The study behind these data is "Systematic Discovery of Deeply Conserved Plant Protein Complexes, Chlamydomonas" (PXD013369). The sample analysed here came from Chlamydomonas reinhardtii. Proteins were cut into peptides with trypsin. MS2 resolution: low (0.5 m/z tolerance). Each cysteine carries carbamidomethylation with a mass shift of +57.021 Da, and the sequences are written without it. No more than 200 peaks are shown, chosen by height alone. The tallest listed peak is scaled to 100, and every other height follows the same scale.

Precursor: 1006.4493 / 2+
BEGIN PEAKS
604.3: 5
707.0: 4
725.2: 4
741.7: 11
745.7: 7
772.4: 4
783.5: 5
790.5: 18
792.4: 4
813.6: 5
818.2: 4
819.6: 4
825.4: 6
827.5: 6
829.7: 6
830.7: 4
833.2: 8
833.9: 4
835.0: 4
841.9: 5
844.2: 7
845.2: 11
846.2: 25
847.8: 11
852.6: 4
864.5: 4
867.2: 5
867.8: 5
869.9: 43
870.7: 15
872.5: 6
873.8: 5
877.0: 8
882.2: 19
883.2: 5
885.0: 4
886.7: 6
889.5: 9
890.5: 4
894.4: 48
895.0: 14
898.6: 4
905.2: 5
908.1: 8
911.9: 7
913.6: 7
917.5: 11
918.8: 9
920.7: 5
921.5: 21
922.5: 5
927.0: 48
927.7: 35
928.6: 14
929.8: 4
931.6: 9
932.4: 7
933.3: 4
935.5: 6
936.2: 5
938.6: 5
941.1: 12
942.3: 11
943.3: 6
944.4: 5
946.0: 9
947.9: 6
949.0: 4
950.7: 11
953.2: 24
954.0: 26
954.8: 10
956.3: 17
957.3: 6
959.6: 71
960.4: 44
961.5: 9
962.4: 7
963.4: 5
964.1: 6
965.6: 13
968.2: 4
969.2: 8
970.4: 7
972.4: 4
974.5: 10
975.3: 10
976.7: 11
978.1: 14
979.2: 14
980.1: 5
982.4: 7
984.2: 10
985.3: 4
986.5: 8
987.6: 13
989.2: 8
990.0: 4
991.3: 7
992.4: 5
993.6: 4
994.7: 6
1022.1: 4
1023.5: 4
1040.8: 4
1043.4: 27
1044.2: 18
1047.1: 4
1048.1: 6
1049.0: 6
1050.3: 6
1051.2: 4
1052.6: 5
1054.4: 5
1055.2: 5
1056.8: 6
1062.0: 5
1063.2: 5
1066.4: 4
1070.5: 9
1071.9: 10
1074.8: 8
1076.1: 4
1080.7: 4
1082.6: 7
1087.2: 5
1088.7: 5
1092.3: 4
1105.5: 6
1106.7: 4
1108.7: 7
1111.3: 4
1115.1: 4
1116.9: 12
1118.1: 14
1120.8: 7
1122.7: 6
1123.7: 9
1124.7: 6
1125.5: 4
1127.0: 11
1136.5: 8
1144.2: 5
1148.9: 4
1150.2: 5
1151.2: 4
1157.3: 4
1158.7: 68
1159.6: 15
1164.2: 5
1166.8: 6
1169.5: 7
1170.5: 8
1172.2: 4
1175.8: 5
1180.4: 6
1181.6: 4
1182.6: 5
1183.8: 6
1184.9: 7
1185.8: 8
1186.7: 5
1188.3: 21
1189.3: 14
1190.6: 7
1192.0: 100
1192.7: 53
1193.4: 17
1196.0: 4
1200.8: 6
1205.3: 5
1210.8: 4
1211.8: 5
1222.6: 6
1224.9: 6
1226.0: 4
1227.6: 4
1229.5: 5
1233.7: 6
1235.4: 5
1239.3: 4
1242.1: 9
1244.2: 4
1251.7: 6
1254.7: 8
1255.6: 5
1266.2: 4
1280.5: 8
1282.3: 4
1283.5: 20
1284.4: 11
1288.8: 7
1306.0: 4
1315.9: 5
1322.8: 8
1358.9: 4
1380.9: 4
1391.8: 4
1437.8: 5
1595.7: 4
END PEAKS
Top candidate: no peptide assigned
Observed mass: 2010.884 Da